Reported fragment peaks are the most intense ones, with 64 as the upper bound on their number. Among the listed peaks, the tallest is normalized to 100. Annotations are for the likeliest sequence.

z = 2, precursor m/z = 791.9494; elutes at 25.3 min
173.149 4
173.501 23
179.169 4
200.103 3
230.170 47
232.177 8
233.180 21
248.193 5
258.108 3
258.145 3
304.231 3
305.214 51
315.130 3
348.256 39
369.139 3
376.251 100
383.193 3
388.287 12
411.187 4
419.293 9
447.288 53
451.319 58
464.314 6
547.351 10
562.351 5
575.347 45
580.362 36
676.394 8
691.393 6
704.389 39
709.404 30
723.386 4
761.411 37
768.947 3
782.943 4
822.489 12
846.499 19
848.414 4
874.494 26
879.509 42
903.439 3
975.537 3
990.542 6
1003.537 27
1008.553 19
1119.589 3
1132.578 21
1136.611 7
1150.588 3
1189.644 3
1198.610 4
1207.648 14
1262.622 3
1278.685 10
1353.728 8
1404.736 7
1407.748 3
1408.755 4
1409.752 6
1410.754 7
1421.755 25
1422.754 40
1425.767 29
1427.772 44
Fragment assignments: 200.103: int(AQ), 258.108: int(QE), 305.214: whole tag, 315.130: int(QEG), 348.256: a1, 376.251: b1, 419.293: a2, 447.288: b2, 451.319: y1, 547.351: a3, 562.351: y2-H2O, 575.347: b3, 580.362: y2, 676.394: a4, 691.393: y3-H2O, 704.389: b4, 709.404: y3, 761.411: b5, 782.943: prec-H2O²⁺, 822.489: y4, 846.499: a6, 874.494: b6, 879.509: y5, 975.537: a7, 990.542: y6-H2O, 1003.537: b7, 1008.553: y6, 1119.589: y7-NH3, 1132.578: b8, 1136.611: y7, 1189.644: y8-H2O, 1207.648: y8
Ranked matches:
- [TMTpro]-AAQEGLEEK[TMTpro] (high, 99%)
Formula: C56[13C]14H117N13[15N]4O23 | Error: -1.1 ppm | Explained intensity: 68% | Bonds covered: 8 of 8 | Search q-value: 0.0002 | Measured neutral mass: 1581.884 Da

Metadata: Taxonomy: Rattus norvegicus. Recorded for this sample: material: whole brain. Proteins were subjected to digestion with trypsin. The peptide ions were fragmented by HCD; the mass spectrometer was Orbitrap Fusion.